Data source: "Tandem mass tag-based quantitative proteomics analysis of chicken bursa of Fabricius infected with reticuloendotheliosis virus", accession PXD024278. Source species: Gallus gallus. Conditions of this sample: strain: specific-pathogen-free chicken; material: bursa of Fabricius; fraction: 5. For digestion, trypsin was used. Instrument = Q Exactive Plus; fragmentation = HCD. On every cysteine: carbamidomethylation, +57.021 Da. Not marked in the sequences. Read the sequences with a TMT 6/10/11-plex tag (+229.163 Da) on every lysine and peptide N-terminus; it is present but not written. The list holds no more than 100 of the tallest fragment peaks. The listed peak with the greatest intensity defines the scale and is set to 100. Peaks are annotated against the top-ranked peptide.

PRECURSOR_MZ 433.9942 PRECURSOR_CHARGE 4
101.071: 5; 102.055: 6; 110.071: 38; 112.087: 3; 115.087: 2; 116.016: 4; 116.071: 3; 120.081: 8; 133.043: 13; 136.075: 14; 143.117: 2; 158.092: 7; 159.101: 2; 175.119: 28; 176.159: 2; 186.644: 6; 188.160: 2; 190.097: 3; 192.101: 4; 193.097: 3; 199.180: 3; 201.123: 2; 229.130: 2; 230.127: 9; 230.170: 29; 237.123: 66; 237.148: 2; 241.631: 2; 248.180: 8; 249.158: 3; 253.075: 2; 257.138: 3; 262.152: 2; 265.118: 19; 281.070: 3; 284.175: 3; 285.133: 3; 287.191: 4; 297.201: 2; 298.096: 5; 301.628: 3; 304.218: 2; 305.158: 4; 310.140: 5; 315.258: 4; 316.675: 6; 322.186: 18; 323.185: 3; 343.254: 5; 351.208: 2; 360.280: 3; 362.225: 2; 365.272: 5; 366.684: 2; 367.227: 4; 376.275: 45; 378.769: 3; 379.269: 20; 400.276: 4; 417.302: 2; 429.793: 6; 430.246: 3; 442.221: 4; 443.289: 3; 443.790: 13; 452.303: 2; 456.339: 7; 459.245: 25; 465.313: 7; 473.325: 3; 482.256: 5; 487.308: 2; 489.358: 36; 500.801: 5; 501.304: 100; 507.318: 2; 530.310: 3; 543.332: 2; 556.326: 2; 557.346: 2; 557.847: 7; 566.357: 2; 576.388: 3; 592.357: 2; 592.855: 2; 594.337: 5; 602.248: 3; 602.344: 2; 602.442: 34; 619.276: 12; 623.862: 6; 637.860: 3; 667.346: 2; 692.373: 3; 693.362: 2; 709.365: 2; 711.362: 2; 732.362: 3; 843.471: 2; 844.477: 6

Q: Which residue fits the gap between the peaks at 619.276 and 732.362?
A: A gap of 113.086 fits leucine or isoleucine (L/I), residue mass 113.084.

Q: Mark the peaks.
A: 501.304 -> b5 2+, 110.071 -> immonium H, 230.170 -> whole tag, 175.119 -> y1, 459.245 -> y3, 379.269 -> b3 2+, 322.186 -> y2, 133.043 -> immonium C(cam), 443.790 -> b4 2+, 619.276 -> y4, 230.127 -> y3 2+, 120.081 -> immonium F, 158.092 -> y1-NH3, 557.847 -> b6 2+, 102.055 -> immonium E, 298.096 -> int. CH, 310.140 -> y4 2+, 400.276 -> b2, 305.158 -> y2-NH3, 442.221 -> y3-NH3, 287.191 -> b1, 285.133 -> int. HF, 112.087 -> immonium R-NH3, 637.860 -> b7 2+, 732.362 -> y5, 602.248 -> y4-NH3, 257.138 -> int. HF-CO, 301.628 -> y4-NH3 2+, 487.308 -> int. KE, 667.346 -> y8 2+, 366.684 -> y5 2+

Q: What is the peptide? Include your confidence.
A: GIKEDLCHFR (prob. 99%)

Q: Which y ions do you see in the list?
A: y1, y2, y3, y4, y5 and y8.

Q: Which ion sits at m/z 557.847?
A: Ion b6 2+ is the peak at m/z 557.847: the first 6 residues (GIKEDL), charge 2+.

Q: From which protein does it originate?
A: RB1-inducible coiled-coil protein 1 (RB1CC1, E1C330), residues 819 to 828.

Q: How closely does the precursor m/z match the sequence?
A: -1.1 ppm, based on a calculated m/z of 433.9947.